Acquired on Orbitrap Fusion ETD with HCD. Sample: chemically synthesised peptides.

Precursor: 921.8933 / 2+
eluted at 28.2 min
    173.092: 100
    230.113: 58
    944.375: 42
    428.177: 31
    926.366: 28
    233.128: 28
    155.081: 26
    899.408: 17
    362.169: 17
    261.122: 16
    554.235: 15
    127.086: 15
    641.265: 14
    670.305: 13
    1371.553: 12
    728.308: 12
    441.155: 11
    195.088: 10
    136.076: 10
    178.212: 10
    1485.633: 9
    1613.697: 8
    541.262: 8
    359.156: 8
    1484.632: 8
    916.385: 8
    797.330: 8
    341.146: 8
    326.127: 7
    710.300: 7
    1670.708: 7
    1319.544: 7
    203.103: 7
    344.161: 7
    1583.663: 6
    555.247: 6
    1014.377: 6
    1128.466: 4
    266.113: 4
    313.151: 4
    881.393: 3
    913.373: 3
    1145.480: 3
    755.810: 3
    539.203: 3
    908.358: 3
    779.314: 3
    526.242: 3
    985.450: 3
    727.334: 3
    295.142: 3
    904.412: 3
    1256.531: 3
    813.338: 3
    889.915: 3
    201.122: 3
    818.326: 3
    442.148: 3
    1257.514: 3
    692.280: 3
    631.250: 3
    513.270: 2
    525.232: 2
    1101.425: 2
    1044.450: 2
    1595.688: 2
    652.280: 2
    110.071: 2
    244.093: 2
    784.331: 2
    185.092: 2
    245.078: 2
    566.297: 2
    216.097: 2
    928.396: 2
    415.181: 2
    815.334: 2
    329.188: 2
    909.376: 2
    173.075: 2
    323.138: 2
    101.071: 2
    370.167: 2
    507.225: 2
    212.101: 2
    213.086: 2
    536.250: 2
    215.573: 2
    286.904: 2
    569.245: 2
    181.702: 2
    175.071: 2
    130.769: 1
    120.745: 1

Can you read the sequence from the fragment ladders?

The uncharged mass of the precursor at m/z 921.8933 (2+) is 1841.772 Da.

y ladder as read from the C-terminus, with water plus a proton (19.018) as the base:
y2 173.092: +154.074 = a mass that would fit G + P
y3 230.113: +57.021 = G
y4 359.156: +129.043 = E
y(n) 899.408: +540.252 = a gap, not read here
Between the last y ion and the whole peptide (MH+): 943.37 = a gap, not read here

We read the b series from the N-terminus, starting from a proton (1.007):
b2 195.088: +194.081 = a mass that would fit G + H
b3 326.127: +131.039 = M
b4 441.155: +115.028 = D
b5 554.235: +113.080 = L/I
b6 641.265: +87.030 = S
b7 728.308: +87.043 = S
b8 815.334: +87.026 = S
b9 944.375: +129.041 = E
b11 1128.466: +184.091 = a mass that would fit P + S
b12 1256.531: +128.065 = Q
b13 1371.553: +115.022 = D
b14 1484.632: +113.079 = L/I
b(n) 1670.708: +186.076 = a mass that would fit W, or A + D, or E + G
Interval from the last b ion to the full peptide (MH+ less H2O): 154.06 = a mass that would fit G + P

That gives (194.081 Da)MDLSSSE(184.091 Da)QDLEG(154.074 Da); these steps do not settle the rest. I and L are not distinguished.

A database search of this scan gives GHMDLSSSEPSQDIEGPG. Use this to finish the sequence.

194.081 Da is GH, whose residues add up to 194.080.
184.091 Da is PS, whose residues add up to 184.085.
154.074 Da is PG, whose residues add up to 154.074.
The peptide's calculated mass is 1841.774 Da.

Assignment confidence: 99%
Annotation:
- 101.07: Imm-Q
- 110.07: Imm-H
- 155.08: y2-H2O
- 173.09: y2
- 175.07: SS internal
- 185.09: PS internal
- 195.09: b2
- 201.12: LS internal
- 212.10: y3-H2O
- 216.10: SQ internal
- 230.11: y3
- 244.09: QD internal
- 295.14: PSQ-H2O internal
- 313.15: PSQ internal
- 326.13: b3
- 341.15: y4-H2O
- 359.16: y4
- 415.18: DIEG internal
- 428.18: PSQD internal
- 441.16: b4
- 526.24: a5
- 541.26: PSQDI internal
- 554.24: b5
- 555.25: b5 isotope
- 569.25: y6-H2O
- 641.27: b6
- 670.31: PSQDIE internal
- 710.30: b7-H2O
- 728.31: b7
- 784.33: y8-H2O
- 797.33: b8-H2O
- 815.33: b8
- 881.39: y9-H2O
- 899.41: y9
- 913.37: precursor-NH3^2+
- 916.39: a9
- 926.37: b9-H2O
- 944.38: b9
- 1128.47: b11
- 1256.53: b12
- 1371.55: b13
- 1484.63: b14
- 1485.63: b14 isotope
- 1595.69: b15-H2O
- 1613.70: b15
- 1670.71: b16